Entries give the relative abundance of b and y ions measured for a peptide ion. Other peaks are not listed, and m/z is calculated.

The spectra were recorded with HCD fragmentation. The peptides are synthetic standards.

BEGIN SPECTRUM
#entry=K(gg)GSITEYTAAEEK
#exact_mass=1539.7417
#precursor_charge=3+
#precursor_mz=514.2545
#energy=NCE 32
mass|RelativeIntensity|assignment
147.11|35|y1
203.10|4|y3^2
274.14|2|y5^2
276.16|26|y2
300.17|7|b2
301.17|3|b5^2
324.66|6|y6^2
365.69|2|b6^2
387.20|31|b3
405.20|12|y3
406.20|6|y7^2
476.24|52|y4
497.75|7|b8^2
500.28|27|b4
547.27|100|y5
601.33|21|b5
648.32|89|y6
730.37|68|b6
811.38|42|y7
893.44|20|b7
940.43|11|y8
994.48|3|b8
END SPECTRUM

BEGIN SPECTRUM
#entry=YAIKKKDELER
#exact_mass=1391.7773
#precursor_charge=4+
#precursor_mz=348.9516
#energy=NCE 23
mass|RelativeIntensity|assignment
175.12|3|y1
235.11|2|b2
283.17|1|b7^3
304.16|14|y2
349.20|61|y8^3
363.88|2|b9^3
386.90|19|y9^3
395.21|1|y6^2
410.58|100|y10^3
417.25|5|y3
459.26|11|y7^2
488.78|2|b8^2
523.30|14|y8^2
546.29|2|y4
579.85|1|y9^2
END SPECTRUM

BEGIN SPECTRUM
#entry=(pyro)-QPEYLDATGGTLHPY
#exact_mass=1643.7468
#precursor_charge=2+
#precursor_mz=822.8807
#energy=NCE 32
mass|RelativeIntensity|assignment
209.09|17|b2
279.13|23|y2
338.13|100|b3
416.19|21|y3
501.20|46|b4
529.28|2|y4
614.28|13|b5
630.32|3|y5
687.35|5|y6
729.31|7|b6
744.37|19|y7
800.35|1|b7
845.42|17|y8
901.39|1|b8
916.45|17|y9
1031.48|34|y10
1144.56|12|y11
1307.63|2|y12
END SPECTRUM

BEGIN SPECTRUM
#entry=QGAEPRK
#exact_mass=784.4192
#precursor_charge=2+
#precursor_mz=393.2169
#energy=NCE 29
mass|RelativeIntensity|assignment
147.11|11|y1
186.09|2|b2
257.12|2|b3
300.68|2|y5^2
303.21|2|y2
320.16|51|b6^2
329.19|6|y6^2
386.17|1|b4
400.27|100|y3
529.31|11|y4
600.35|14|y5
639.32|1|b6
657.37|18|y6
END SPECTRUM

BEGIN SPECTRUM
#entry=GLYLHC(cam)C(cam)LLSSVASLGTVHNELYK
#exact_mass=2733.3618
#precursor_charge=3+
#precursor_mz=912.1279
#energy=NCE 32
mass|RelativeIntensity|assignment
147.11|23|y1
171.11|13|b2
310.18|22|y2
334.18|25|b3
402.21|10|y6^2
423.26|9|y3
509.24|24|b8^2
530.77|18|y9^2
565.78|25|b9^2
584.32|19|b5
587.32|10|y10^2
609.29|8|b10^2
630.83|13|y11^2
666.35|44|y5
744.35|11|b6
803.40|55|y6
902.47|22|y7
904.38|18|b7
1003.52|21|y8
1017.46|54|b8
1060.54|100|y9
1130.55|42|b9
1173.63|24|y10
1217.58|15|b10
1260.66|41|y11
1304.61|13|b11
1331.70|50|y12
END SPECTRUM

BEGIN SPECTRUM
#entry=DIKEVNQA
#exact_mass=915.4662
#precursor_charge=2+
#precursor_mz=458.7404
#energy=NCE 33
mass|RelativeIntensity|assignment
218.11|18|y2
229.12|63|b2
332.16|10|y3
350.19|22|b6^2
357.21|73|b3
486.26|100|b4
585.32|90|b5
688.36|58|y6
699.37|38|b6
827.43|4|b7
END SPECTRUM